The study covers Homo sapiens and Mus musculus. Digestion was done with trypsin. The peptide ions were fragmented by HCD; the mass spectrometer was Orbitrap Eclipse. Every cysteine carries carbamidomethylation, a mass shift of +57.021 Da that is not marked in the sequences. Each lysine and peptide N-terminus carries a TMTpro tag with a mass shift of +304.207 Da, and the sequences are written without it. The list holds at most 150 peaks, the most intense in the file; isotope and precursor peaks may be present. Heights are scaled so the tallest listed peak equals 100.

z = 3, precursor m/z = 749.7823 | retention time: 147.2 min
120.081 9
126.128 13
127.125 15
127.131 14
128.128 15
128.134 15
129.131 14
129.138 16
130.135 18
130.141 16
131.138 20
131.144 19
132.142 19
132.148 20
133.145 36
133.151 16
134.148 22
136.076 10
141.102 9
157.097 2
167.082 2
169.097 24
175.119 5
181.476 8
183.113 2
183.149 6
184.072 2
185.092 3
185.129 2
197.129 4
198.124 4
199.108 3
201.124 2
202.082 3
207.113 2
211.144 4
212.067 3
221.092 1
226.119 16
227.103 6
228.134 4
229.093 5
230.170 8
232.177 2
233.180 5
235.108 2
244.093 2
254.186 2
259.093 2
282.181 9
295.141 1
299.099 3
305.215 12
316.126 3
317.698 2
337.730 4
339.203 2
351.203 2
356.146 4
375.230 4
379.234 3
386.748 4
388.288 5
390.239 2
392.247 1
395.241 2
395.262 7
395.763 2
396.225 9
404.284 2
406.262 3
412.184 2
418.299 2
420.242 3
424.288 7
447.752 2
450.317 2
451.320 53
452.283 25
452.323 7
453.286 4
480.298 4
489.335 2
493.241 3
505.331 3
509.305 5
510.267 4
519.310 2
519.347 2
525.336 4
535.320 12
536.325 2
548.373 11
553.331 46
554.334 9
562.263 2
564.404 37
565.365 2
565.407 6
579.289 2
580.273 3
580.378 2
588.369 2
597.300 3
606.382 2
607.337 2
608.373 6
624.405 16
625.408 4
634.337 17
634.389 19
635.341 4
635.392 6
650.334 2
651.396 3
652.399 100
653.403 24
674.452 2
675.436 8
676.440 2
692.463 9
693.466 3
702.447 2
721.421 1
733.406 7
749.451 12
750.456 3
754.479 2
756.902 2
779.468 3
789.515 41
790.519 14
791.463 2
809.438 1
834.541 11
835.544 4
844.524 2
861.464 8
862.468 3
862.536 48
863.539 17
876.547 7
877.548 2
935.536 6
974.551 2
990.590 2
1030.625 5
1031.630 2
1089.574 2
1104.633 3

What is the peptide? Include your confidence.
FTVPIPALNNSPQLK (99%)

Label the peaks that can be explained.
F immonium (120.081), reporter ion (126.128), reporter ion (127.125), reporter ion (127.131), reporter ion (128.128), reporter ion (128.134), reporter ion (129.131), reporter ion (129.138), reporter ion (130.135), reporter ion (130.141), reporter ion (131.138), reporter ion (131.144), reporter ion (132.142), reporter ion (132.148), reporter ion (133.145), reporter ion (133.151), reporter ion (134.148), internal PA-CO (141.102), internal SP-CO (157.097), internal SP-H2O (167.082), internal PA (169.097), internal TV-H2O (183.113), internal PI-CO (183.149), internal NS-H2O (184.072), internal SP (185.092), internal AL (185.129), internal VP (197.129), internal PQ-CO (198.124), internal TV (201.124), internal NS (202.082), internal PI (211.144), internal PQ (226.119), internal LN (228.134), internal NN (229.093), internal IPA (282.181), cleaved tag (305.215), internal NNS (316.126), internal PQL (339.203), internal PIPA (379.234), y4-NH3(2+) (386.748), y4(2+) (395.262), y4(2+)+i (395.763), internal PALN (396.225), a1 (424.288), y1 (451.320), b1 (452.283), y1+i (452.323), b1+i (453.286), internal PALNN (510.267), a2 (525.336), b2-H2O (535.320), b2-H2O+i (536.325), b2 (553.331), b2+i (554.334), y2 (564.404), y2+i (565.407), internal PALNNS (597.300), a3 (624.405), a3+i (625.408), b3-H2O (634.389), b3-H2O+i (635.392), b3 (652.399), b3+i (653.403), y3-H2O (674.452), y3-NH3 (675.436), y3-NH3+i (676.440), y3 (692.463), y3+i (693.466), y4 (789.515), y4+i (790.519), a5 (834.541), a5+i (835.544), b5-H2O (844.524), b5 (862.536), b5+i (863.539), y5 (876.547), y5+i (877.548), y6 (990.590), b7 (1030.625), b7+i (1031.630), y7 (1104.633)